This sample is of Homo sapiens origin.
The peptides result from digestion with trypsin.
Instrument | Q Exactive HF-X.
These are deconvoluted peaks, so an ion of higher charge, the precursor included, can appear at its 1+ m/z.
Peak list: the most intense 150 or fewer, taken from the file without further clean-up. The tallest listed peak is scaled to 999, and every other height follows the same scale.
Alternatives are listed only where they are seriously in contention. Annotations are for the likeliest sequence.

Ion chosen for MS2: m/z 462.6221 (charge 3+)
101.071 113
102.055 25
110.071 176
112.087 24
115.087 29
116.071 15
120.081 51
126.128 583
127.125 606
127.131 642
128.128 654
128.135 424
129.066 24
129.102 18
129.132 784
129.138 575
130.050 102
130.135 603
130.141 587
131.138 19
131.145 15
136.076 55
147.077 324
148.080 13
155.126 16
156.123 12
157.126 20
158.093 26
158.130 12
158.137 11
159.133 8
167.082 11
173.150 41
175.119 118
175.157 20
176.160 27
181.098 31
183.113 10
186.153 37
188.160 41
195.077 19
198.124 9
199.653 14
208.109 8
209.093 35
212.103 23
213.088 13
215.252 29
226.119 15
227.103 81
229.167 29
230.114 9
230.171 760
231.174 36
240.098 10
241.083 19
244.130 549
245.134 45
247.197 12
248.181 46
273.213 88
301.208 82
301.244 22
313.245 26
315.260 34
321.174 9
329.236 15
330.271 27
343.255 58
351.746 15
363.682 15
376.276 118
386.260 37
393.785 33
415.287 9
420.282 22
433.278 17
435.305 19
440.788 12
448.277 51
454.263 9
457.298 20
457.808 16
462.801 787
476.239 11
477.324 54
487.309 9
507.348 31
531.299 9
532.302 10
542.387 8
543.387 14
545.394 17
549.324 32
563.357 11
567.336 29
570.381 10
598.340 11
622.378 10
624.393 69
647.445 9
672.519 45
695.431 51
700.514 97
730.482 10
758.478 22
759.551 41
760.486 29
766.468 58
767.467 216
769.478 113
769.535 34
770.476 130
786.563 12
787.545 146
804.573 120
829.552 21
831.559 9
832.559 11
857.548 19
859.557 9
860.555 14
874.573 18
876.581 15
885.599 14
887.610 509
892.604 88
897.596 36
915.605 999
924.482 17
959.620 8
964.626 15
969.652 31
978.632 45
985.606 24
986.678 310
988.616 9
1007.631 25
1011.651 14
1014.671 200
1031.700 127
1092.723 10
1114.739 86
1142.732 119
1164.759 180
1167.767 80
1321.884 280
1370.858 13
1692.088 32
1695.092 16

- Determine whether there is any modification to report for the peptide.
  Yes - a TMT 6/10/11-plex tag on the N-terminus and a TMT 6/10/11-plex tag on K2.

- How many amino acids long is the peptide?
  Residue count: 8.

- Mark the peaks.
  y1 +Q	147.077
y2 +P	244.130
b1 +[TMT6plex]-L	343.255
b2 +K[TMT6plex]	700.514
b3 +S	787.545
b4 +Q	915.605
b5 +V	1014.671
b6 +Q	1142.732
y1-18	129.066
y2-18	226.119
y2-17	227.103
b3-18	769.535
b4-18	897.596
b6-17^2+	563.357
a1	315.260
a2	672.519
a3	759.551
a4	887.610
a5	986.678
a6	1114.739
imm Q	101.071
tag ion	230.171
reporter	126.128
reporter	127.125
reporter	127.131
reporter	128.128
reporter	128.135
reporter	129.132
reporter	129.138
reporter	130.135
reporter	130.141
reporter	131.138
reporter	131.145
y1 iso1	148.080
tag ion iso1	231.174
y2 iso1	245.134

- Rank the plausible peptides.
  [TMT6plex]-LK[TMT6plex]SQVQPQ
Conf.: high, 99%
Competing matches: none found

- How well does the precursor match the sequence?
  Theory gives m/z 462.6221; the error is then +0.1 ppm.

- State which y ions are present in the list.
  y1 and y2.